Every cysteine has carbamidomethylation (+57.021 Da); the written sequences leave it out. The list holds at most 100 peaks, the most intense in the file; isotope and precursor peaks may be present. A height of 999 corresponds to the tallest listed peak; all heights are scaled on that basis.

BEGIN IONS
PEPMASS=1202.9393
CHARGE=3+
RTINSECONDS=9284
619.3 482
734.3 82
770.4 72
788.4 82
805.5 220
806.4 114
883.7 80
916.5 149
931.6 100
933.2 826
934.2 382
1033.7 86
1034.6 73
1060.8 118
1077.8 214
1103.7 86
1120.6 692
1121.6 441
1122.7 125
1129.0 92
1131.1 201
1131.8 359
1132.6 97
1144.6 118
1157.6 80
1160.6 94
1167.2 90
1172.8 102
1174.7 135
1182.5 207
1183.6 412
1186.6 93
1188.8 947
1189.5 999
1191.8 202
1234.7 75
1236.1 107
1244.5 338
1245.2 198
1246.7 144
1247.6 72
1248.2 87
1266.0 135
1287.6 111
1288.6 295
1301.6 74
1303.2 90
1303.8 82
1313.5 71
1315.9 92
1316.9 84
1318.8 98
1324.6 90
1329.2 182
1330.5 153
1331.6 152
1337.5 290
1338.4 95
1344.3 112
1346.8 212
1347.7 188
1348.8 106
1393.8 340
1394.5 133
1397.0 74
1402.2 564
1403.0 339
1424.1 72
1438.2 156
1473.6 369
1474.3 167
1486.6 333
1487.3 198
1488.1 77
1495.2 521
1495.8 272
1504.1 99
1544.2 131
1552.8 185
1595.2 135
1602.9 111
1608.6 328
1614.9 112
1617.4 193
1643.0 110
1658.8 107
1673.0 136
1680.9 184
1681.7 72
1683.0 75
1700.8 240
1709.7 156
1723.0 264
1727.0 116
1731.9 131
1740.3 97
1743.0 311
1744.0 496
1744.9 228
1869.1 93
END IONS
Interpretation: [Carbamyl]-YRSQNIVTDLLPALDSFERALQVEADNEQTK (confidence 0.30); alternatively none of these (confidence 0.70)
Assignments: y5 (619.3), y6 (734.3), y9 (1033.7), y16++ (933.2), y20++ (1131.1), y22++ (1244.5), y23++ (1301.6), y30++ (1700.8), b9 (1120.6), b11 (1346.8), b15 (1743.0), b19++ (1131.8), b20++ (1167.2), b22++ (1287.6), b23++ (1337.5), b26++ (1495.2), y8-H2O (916.5), y10-NH3 (1144.6), b6-NH3 or y7-NH3 (788.4), y7 or b6 (805.5), y25++ or b24++ (1402.2), b9 isotope (1121.6), b11 isotope (1347.7)

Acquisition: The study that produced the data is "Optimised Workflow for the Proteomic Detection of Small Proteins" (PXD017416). Biological source: Bacillus subtilis subsp. subtilis str. 168. Sample details: strain: 168 trp+; material: cells; extract: Lys-C digest; method: LTQ Orbitrap Elite, CID. Dissociation method: CID. Fragment masses are of low resolution, good to about 0.5 m/z.